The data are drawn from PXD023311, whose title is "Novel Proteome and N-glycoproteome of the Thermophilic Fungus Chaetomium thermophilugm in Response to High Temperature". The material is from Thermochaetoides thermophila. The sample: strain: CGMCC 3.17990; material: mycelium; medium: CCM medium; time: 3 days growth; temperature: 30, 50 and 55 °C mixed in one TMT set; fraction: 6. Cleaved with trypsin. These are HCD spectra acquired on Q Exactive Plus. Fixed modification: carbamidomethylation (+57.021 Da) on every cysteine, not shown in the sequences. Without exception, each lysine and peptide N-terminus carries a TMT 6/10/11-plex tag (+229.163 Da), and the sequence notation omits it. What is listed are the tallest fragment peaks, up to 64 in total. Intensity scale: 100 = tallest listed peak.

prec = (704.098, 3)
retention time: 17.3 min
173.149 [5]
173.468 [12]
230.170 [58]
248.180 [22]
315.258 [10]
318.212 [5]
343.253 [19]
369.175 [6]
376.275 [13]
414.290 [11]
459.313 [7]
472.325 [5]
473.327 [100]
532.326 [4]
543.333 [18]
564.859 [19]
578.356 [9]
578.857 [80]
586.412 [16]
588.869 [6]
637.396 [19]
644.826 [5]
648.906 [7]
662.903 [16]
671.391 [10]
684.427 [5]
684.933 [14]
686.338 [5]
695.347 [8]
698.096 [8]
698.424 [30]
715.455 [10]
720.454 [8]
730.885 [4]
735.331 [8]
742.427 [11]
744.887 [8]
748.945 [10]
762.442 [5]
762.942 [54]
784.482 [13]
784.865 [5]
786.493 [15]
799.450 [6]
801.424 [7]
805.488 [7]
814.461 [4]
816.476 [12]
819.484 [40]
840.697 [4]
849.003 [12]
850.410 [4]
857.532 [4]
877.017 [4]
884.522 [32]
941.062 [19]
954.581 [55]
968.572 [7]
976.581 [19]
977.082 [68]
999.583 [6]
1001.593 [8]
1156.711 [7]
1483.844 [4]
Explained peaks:
ion	m/z
y1	376.275
y2	473.327
y3	586.412
y4	715.455
y5	786.493
y6	857.532
y7	954.581
y9²⁺	684.933
y10²⁺	720.454
y11²⁺	784.482
y12²⁺	849.003
y13²⁺	884.522
b1	343.253
b2	414.290
b3	543.333
b4	671.391
b5	742.427
b6	799.450
b7	1156.711
b7²⁺	578.857
b9²⁺	662.903
b10²⁺	698.424
b11²⁺	762.942
b12²⁺	819.484
a1	315.258
prec-H2O³⁺	698.096
int PAAE	369.175
intact tag	230.170
Putative peptide: LAEQAGKPAAEIPK, 99%
Mods: only the fixed ones; Elemental formula: C87[13C]12H167N20[15N]3O26; Explained intensity: 65%; Bonds covered: 13 of 13; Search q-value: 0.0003; Neutral mass: 2109.272 Da; Order taken from the database: none